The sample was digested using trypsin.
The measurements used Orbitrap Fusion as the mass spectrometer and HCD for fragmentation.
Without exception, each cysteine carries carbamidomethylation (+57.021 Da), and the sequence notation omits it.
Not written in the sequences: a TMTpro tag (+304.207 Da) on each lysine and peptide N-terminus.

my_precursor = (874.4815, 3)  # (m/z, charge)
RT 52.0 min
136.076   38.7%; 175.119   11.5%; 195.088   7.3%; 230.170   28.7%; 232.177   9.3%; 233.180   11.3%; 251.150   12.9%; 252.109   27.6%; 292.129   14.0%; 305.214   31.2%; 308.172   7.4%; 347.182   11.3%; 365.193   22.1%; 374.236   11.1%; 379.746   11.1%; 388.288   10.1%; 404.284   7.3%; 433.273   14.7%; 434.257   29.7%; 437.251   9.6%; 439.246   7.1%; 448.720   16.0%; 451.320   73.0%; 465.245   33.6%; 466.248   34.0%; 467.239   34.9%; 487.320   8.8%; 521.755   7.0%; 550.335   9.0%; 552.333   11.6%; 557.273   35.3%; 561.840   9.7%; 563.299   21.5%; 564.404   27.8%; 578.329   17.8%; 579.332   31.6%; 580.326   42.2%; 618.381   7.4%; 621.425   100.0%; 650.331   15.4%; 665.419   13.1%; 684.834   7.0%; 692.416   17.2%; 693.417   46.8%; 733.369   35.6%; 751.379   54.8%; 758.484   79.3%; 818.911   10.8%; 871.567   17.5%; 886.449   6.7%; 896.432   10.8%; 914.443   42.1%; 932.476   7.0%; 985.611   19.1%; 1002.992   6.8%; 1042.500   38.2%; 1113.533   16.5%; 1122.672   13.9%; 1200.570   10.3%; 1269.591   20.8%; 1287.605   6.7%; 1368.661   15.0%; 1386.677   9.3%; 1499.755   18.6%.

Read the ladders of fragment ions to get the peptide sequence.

The neutral mass calculated from the precursor m/z 874.4815 and charge 3+ is 2620.423 Da.

y ions: C-terminus first, starting mass water plus a proton (19.018):
y1 451.320: +432.302 = K(+304.21)
y2 564.404: +113.084 = L/I
y3 621.425: +57.021 = G
y4 758.484: +137.059 = H
y5 871.567: +113.083 = L/I
y6 985.611: +114.044 = N
y7 1122.672: +137.061 = H
The gap from the last y ion to the whole peptide (MH+) is 1498.76, which corresponds to a gap (residues unknown)

b ions, from the N-terminus, starting at a proton (1.007):
b1 434.257: +433.250 = E with the terminal +304.21
b2 563.299: +129.042 = E
b3 650.331: +87.032 = S
b4 751.379: +101.048 = T
b5 914.443: +163.064 = Y
b6 1042.500: +128.057 = Q
b7 1113.533: +71.033 = A
b8 1200.570: +87.037 = S
b9 1287.605: +87.035 = S
b10 1386.677: +99.072 = V
b11 1499.755: +113.078 = L/I

Peptide matched to the spectrum: EESTYQASSVLHNIHGLK, computed mass 2620.411 Da. The ladders do not distinguish L from I.

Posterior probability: 0.99
Annotated peaks:
ion	m/z
immonium Y	136.076
internal HG	195.088
internal LH	251.150
internal HN	252.109
internal YQ	292.129
intact tag	305.214
internal IHG	308.172
internal LHN	365.193
y_4(2+)	379.746
b_1	434.257
internal SVLH	437.251
y_1	451.320
y_7(2+)	561.840
b_2	563.299
y_2	564.404
y_8(2+)	618.381
y_3	621.425
b_3	650.331
b_4-H2O	733.369
b_4	751.379
y_4	758.484
b_12(2+)	818.911
y_5	871.567
a_5	886.449
b_5-H2O	896.432
b_5	914.443
b_14(2+)	932.476
y_6	985.611
b_6	1042.500
b_7	1113.533
y_7	1122.672
b_8	1200.570
b_9-H2O	1269.591
b_9	1287.605
b_10-H2O	1368.661
b_10	1386.677
b_11	1499.755